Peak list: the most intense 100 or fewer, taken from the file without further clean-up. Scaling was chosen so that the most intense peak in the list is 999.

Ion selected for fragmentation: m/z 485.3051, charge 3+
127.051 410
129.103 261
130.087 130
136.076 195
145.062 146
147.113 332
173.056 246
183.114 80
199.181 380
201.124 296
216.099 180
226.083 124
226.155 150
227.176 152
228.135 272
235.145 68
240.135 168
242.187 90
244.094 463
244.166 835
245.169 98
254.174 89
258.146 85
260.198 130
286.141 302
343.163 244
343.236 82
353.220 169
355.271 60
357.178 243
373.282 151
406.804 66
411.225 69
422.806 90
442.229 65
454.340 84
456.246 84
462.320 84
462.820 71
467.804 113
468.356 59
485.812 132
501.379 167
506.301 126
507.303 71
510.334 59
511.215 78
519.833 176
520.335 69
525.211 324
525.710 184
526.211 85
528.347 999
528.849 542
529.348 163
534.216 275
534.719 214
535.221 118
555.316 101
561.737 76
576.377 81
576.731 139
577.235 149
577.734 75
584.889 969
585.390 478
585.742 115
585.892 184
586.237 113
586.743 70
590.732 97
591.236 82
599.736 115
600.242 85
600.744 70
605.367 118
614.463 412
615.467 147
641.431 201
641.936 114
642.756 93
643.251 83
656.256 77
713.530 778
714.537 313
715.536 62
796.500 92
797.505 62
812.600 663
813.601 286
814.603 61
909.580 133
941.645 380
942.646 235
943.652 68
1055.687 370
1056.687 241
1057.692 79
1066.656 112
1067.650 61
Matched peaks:
- y1, 147.113
- y2, 260.198
- y3, 373.282
- y4, 501.379
- y5, 614.463
- y6, 713.530
- y7, 812.600
- y7^2, 406.804
- y8, 941.645
- y9, 1055.687
- y9^2, 528.347
- y10^2, 584.889
- y11^2, 641.431
- b2, 173.056
- b3, 286.141
- y1-18, 129.103
- y1-17, 130.087
- y2-18, 242.187
- y3-18, 355.271
- y8-18^2, 462.320
- y9-17^2, 519.833
- y10-17^2, 576.377
- a2, 145.062
- a3, 258.146
- internal II-28, 199.181
- internal NE-28, 216.099
- internal NE-18, 226.083
- internal II, 227.176
- internal IN, 228.135
- internal NE, 244.094
- internal NEV, 343.163
- internal INE, 357.178
- internal NEVV, 442.229
- internal VLKL, 454.340
- internal DIIN, 456.246
- internal LKLL, 468.356
- y8-18^2 isotope, 462.820
- y9-17^2 isotope, 520.335
- y9^2 isotope, 528.849
- y9^2 2nd isotope, 529.348
- y10^2 isotope, 585.390
- y10^2 2nd isotope, 585.892
- y5 isotope, 615.467
- y11^2 isotope, 641.936
- y6 isotope, 714.537
- y6 2nd isotope, 715.536
- y7 isotope, 813.601
- y7 2nd isotope, 814.603
- y8 isotope, 942.646
- y8 2nd isotope, 943.652
- y9 isotope, 1056.687
- y9 2nd isotope, 1057.692
Assignment: GDIINEVVLKLLK
Probability: 0.99
Mods: none | Calculated monoisotopic mass: 1452.8916 Da | Cleavages seen: 11 of 12 | Protein match: Torsin-3A (TOR3A, Q9H497) | Position in protein: 277-289 | Precursor neutral mass: 1452.893 Da

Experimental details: organism=Homo sapiens. Digest: trypsin. Ions fragmented via HCD.